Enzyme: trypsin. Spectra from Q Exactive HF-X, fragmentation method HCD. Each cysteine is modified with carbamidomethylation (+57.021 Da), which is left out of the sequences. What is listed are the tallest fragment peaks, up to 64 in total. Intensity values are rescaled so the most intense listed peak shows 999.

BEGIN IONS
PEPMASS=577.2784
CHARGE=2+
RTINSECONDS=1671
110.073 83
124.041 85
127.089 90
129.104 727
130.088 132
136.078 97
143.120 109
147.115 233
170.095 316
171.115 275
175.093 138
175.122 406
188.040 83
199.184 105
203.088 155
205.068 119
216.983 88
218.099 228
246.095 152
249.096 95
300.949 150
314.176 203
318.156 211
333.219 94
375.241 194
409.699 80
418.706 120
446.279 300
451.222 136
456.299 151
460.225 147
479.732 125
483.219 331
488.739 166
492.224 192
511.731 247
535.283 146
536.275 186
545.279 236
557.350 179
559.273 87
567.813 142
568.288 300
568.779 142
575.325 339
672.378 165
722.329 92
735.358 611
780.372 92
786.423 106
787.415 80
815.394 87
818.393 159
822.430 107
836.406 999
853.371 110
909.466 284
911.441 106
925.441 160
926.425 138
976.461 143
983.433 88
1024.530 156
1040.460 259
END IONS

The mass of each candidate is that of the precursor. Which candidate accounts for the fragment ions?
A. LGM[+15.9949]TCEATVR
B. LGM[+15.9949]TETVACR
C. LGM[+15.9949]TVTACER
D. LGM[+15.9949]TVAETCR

A; LGM[+15.9949]TCEATVR.

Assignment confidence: 99%
Annotation: {"175.122": "y1", "375.241": "y3", "446.279": "y4", "575.325": "y5", "735.358": "y6", "836.406": "y7", "418.706": "y7 2+", "492.224": "y8 2+", "1040.460": "y9", "171.115": "b2", "318.156": "b3", "818.393": "y7-H2O", "409.699": "y7-H2O 2+", "460.225": "y8-CH4SO 2+", "483.219": "y8-H2O 2+", "976.461": "y9-CH4SO", "511.731": "y9-H2O 2+", "143.120": "a2", "545.279": "precursor-CH4SO 2+"}